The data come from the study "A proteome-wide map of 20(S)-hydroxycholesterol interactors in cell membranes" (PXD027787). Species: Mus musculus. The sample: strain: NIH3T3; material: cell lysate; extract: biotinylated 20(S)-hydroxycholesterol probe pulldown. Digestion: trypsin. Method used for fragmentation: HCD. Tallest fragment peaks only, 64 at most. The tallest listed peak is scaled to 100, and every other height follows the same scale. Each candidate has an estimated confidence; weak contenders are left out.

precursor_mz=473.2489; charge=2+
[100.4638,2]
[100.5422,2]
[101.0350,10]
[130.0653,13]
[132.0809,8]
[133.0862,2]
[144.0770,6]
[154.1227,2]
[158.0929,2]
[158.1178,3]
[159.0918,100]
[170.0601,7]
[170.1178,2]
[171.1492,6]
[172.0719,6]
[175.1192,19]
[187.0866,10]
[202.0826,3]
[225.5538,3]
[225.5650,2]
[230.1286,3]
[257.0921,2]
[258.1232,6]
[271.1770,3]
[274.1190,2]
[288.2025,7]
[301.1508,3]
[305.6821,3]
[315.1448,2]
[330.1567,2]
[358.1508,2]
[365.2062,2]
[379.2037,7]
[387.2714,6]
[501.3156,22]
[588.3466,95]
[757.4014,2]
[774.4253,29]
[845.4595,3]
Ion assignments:
  175.1192 y1
  288.2025 y2
  387.2714 y3
  501.3156 y4
  588.3466 y5
  774.4253 y6
  845.4595 y7
  101.0350 b1
  172.0719 b2
  358.1508 b3
  158.0929 y1-NH3
  271.1770 y2-NH3
  757.4014 y6-NH3
  379.2037 y6-NH3 2+
  144.0770 a2
  330.1567 a3
  202.0826 int(SN)
  230.1286 int(AW-CO)
  258.1232 int(AW)
  274.1190 int(WS)
  301.1508 int(SNV)
  159.0918 W immonium
Sequences that fit:
  [Carbamyl]-GAWSNVLR 85%
Theoretical neutral mass: 944.4828 Da | Precursor mass error: +0.5 ppm | Share of listed intensity explained: 83% | Bonds covered: 7 of 7 | Precursor neutral mass: 944.483 Da | Stretches of unproven order: none